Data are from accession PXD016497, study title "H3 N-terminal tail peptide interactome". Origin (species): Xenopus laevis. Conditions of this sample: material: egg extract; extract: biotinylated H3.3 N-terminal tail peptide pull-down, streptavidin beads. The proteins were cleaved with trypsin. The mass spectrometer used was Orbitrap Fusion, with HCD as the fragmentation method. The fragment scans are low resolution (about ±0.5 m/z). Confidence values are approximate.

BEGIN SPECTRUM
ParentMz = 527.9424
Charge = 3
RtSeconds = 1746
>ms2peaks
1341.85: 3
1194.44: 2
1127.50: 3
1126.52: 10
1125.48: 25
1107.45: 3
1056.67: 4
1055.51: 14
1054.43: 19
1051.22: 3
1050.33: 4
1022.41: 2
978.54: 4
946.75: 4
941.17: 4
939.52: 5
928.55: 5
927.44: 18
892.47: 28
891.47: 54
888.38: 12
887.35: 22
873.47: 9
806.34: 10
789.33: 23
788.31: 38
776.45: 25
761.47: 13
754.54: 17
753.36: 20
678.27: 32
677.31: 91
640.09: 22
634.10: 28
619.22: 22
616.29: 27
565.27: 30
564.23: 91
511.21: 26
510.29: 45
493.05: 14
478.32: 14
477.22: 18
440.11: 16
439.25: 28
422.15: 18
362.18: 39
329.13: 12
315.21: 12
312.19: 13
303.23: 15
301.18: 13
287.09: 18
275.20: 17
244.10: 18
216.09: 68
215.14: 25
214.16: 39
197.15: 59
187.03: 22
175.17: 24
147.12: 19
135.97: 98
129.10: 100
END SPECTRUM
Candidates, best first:
  QISQAYDVLSDSKK 99%
Modified residues: none
Molecular formula: C68H112N18O25
Theoretical neutral mass: 1580.8046 Da
Bond coverage: 11 of 13
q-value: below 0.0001
Neutral mass: 1580.805 Da
Annotated peaks: 129.10 [y1-H2O] | 135.97 [imm(Y)] | 677.31 [y6] | 564.23 [y5] | 891.47 [y8] | 362.18 [y3] | 214.16 [a2] | 788.31 [b7-H2O] | 678.27 [y6 isotope] | 565.27 [y5 isotope] | 439.25 [b4-H2O] | 892.47 [y8 isotope] | 1125.48 [y10] | 776.45 [y7] | 789.33 [b7-H2O isotope] | 887.35 [b8-H2O] | 1054.43 [y9] | 147.12 [y1] | 477.22 [y4] | 275.20 [y2] | 1055.51 [y9 isotope] | 312.19 [b3-NH3] | 301.18 [a3] | 329.13 [b3] | 888.38 [b8-H2O isotope] | 1126.52 [y10 isotope] | 806.34 [b7] | 1107.45 [y10-H2O]